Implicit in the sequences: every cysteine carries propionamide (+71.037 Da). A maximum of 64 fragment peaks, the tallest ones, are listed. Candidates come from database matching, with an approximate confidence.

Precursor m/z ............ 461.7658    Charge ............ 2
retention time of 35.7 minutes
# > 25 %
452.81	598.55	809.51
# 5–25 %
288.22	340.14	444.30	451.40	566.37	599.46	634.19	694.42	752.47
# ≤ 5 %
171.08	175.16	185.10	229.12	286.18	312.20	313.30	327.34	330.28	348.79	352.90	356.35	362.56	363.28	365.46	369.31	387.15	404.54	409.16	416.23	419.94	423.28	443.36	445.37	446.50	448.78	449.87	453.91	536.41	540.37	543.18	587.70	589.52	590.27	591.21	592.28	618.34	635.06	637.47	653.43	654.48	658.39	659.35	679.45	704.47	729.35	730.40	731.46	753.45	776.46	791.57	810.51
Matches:
1. IGDTIYLK, probability 0.99
Modifications: none | Calculated monoisotopic mass: 921.5171 Da | Mass error: -0.1 ppm | Intensity explained: 46% | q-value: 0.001 | Order not shown by the fragments: Y6-K8
Fragment ions: y3+ = 423.28; y4+ = 536.41; y5+ = 637.47; y6+ = 752.47; y7+ = 809.51; b2+ = 171.08; prec-H2O++ = 452.81; y6+ isotope = 753.45; y7+ isotope = 810.51

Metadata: Experimental condition: run type: fraction series; organism: Methanosaeta and Candidatus Velamenicoccus archaeovorus (enrichment culture); material: cells; medium: methanogenic medium with limonene as carbon source; extract: 10 000 S pellet (10kS cells); fraction: gel slice 10. enzyme=trypsin. Instrument and fragmentation method: LTQ Orbitrap Velos, CID. Fragment tolerance: 0.5 m/z.